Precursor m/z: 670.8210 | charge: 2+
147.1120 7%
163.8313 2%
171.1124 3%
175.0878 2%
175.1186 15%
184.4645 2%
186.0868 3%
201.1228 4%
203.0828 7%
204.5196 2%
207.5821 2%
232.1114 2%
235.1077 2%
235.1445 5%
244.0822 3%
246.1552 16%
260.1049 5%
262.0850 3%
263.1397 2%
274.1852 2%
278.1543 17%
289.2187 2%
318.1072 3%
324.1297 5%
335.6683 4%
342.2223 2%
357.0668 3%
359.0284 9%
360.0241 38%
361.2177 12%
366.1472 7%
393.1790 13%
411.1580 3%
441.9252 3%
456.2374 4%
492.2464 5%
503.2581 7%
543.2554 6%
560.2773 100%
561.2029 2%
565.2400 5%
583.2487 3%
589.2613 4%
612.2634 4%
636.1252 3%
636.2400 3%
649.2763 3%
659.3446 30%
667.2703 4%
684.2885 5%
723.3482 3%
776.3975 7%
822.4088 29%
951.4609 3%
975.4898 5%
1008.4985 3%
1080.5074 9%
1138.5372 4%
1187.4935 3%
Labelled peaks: 147.1120 (y1); 278.1543 (y2); 393.1790 (y3); 492.2464 (y4); 776.3975 (y7); 975.4898 (y9); 1138.5372 (y10); 203.0828 (b2); 366.1472 (b3); 565.2400 (b5); 175.0878 (a2)
First choice: VCYAQNAVVDMK
Match probability: 99%
Mods: none; Chemical formula: C57H93N15O18S2; Error: +0.7 ppm; Explained intensity: 17%; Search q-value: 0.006; Protein: Acetyl-CoA carboxylase (pod-2, H2L0M0); Location: 1217-1228; Protein's organism: Caenorhabditis elegans; Neutral mass: 1339.627 Da

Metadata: Origin (species): Caenorhabditis elegans. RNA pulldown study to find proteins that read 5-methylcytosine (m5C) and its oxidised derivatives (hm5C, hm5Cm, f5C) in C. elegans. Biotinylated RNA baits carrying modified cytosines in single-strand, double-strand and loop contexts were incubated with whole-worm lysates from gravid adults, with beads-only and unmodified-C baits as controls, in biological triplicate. Enzymatic digestion was performed using trypsin. Measured on Q Exactive. Charge deconvolution was applied to those fragments whose charge was readable.